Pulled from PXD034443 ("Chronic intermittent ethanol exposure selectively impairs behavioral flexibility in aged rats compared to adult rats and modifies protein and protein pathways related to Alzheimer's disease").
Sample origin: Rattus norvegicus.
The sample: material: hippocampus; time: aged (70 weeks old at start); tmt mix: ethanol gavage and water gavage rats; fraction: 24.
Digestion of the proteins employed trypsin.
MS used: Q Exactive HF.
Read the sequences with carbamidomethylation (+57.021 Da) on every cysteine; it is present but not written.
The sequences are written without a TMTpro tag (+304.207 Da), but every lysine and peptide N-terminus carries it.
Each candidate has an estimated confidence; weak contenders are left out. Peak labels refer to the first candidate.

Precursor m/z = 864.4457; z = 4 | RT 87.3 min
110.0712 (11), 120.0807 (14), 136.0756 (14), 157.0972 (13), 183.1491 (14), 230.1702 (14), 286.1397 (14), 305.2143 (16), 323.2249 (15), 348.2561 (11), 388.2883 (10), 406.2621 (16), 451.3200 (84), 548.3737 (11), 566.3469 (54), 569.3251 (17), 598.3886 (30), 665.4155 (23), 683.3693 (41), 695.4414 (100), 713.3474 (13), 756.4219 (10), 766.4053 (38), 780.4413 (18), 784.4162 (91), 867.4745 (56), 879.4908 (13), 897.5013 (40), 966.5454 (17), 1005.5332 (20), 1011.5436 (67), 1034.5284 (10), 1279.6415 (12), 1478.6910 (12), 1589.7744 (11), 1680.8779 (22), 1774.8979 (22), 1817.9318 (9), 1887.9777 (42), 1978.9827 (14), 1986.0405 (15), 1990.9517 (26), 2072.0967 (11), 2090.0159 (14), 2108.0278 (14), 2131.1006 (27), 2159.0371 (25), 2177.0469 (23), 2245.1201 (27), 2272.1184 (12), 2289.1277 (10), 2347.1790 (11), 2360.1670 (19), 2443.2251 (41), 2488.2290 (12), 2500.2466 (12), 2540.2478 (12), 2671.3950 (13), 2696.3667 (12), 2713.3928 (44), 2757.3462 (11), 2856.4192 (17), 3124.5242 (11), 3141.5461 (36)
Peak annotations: no ion series assigned
Best hit: no peptide assigned